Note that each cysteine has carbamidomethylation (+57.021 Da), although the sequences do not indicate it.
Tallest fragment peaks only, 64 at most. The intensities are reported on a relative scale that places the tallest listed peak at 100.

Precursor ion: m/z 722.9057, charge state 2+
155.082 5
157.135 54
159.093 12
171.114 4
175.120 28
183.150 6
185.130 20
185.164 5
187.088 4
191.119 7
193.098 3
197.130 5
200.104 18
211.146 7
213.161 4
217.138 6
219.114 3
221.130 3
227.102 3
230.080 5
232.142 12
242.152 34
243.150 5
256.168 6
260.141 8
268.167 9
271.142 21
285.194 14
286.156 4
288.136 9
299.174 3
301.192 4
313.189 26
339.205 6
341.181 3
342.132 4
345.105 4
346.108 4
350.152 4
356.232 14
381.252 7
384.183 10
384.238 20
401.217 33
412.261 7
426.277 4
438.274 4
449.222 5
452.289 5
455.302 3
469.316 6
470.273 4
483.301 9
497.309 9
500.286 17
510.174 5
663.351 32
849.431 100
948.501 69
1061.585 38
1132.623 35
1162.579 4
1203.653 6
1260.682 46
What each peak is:
y1: 175.120
y3: 401.217
y4: 500.286
y5: 663.351
y6: 849.431
y7: 948.501
y8: 1061.585
y9: 1132.623
y10: 1203.653
y11: 1260.682
b2: 185.130
b3: 242.152
b4: 313.189
b6: 497.309
y2-18: 286.156
a2: 157.135
a4: 285.194
a6: 469.316
int IG: 171.114
int LV-28: 185.164
int VP: 197.130
int GAA: 200.104
int LV: 213.161
int PE: 227.102
int AAL: 256.168
int WY: 350.152
int VWY: 449.222
immonium W: 159.093
What it could be:
  AIGAALVWYVPER, probability 99%
PTMs: none; Chemical formula: C69H105N17O17; Calculated mass: 1443.7874 Da; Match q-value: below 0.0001; Precursor neutral mass: 1443.797 Da

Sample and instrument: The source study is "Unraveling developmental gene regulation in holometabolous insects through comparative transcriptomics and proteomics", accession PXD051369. Sample species: Bombyx mori. Recorded for this sample: material: whole animal; time: egg, freshly laid (white); stage: egg. Proteins were proteolysed with trypsin. Instrument: Orbitrap Exploris 480; fragmentation: HCD.